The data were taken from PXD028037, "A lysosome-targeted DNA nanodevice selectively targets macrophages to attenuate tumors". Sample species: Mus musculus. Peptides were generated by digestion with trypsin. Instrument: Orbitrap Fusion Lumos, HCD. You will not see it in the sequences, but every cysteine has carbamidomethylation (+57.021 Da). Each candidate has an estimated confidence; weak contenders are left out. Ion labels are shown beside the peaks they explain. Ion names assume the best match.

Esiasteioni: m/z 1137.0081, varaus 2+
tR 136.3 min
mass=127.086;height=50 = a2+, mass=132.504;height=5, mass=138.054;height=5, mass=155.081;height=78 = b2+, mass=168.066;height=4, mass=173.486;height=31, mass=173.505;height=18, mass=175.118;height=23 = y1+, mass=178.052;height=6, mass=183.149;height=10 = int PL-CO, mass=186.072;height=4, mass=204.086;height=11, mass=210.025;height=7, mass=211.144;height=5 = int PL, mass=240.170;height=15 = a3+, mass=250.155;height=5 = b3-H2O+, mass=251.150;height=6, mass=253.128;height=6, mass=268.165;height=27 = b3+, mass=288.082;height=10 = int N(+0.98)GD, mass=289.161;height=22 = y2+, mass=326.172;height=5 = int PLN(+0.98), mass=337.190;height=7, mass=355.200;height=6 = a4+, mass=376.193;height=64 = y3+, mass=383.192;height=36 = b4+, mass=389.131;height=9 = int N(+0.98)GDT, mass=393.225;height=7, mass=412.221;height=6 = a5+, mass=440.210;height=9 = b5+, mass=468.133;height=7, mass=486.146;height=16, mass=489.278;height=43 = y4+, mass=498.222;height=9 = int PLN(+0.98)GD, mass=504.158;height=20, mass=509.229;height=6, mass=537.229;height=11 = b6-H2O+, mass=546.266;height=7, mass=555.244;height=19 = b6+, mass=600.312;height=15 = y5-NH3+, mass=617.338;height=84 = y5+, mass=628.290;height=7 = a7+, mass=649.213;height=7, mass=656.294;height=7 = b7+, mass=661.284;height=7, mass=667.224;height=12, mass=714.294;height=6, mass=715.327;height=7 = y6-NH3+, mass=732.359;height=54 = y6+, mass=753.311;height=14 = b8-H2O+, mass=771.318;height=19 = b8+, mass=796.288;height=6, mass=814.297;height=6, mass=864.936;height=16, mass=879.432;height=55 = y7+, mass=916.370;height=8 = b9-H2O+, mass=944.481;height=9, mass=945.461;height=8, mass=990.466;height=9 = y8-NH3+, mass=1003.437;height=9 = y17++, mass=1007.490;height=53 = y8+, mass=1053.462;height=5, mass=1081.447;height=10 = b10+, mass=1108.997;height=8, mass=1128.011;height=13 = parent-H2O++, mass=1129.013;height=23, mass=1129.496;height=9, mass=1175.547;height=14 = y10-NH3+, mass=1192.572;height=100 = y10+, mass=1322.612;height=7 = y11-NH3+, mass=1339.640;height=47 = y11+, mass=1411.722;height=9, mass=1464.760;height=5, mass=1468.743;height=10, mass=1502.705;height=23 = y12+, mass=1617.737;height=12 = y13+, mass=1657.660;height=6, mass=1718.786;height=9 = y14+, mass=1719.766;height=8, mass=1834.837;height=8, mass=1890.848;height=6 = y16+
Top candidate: GPLN(+0.98)GDTDYFGQQFDQLSNR - 99%
PTMs: deamidation on N4
Precursor mass error: -0.7 ppm
Intensity explained: 75%
Cleavages seen: 17 of 19
Taxon: Mus musculus
Precursor neutral mass: 2272.002 Da
Order not fixed by the main ion series: G1-P2, G11-Q12